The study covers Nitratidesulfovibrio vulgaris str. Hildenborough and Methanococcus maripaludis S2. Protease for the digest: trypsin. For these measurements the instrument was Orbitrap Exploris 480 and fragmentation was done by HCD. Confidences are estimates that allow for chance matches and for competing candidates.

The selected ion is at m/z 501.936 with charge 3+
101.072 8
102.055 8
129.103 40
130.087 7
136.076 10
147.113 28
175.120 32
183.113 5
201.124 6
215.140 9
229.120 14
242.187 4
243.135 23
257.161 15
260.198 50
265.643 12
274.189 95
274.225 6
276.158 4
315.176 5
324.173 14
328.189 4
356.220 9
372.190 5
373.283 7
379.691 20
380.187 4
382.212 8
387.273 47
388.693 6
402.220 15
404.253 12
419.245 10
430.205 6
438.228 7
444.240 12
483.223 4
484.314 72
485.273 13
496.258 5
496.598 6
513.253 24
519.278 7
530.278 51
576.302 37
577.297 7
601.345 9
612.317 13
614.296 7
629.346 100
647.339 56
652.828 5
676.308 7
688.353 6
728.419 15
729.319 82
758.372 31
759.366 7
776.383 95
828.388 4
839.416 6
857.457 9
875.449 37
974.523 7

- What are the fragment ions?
  * 147.113 = y1 +K
* 276.158 = y2 +E
* 404.253 = y3 +K
* 519.278 = y4 +D
* 576.302 = y5 +G
* 647.339 = y6 +A
* 324.173 = y6 2+
* 776.383 = y7 +E
* 388.693 = y7 2+
* 875.449 = y8 +V
* 438.228 = y8 2+
* 974.523 = y9 +V
* 652.828 = y12 2+ +AMQ
* 688.353 = y13 2+ +A
* 402.220 = b4
* 530.278 = b5 +Q
* 265.643 = b5 2+
* 629.346 = b6 +V
* 315.176 = b6 2+
* 728.419 = b7 +V
* 857.457 = b8 +E
* 129.103 = y1-H2O
* 130.087 = y1-NH3
* 758.372 = y7-H2O
* 379.691 = y7-H2O 2+
* 380.187 = y7-NH3 2+
* 183.113 = b2-NH3
* 513.253 = b5-NH3
* 612.317 = b6-NH3
* 496.258 = parent-NH3 3+
* 201.124 = internal VE-CO
* 229.120 = internal VE
* 328.189 = internal VVE
* 372.190 = internal AGDK
* 101.072 = Imm-Q
* 102.055 = Imm-E

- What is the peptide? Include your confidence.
  KAAMQVVEAGDKEK
Reliability: very strong, 99%

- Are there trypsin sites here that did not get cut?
  The missed-cleavage count is 2, with no cut after K1 and K12.

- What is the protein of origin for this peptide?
  Lon protease (lon, Q72CE6, Nitratidesulfovibrio vulgaris), residues 567 to 580.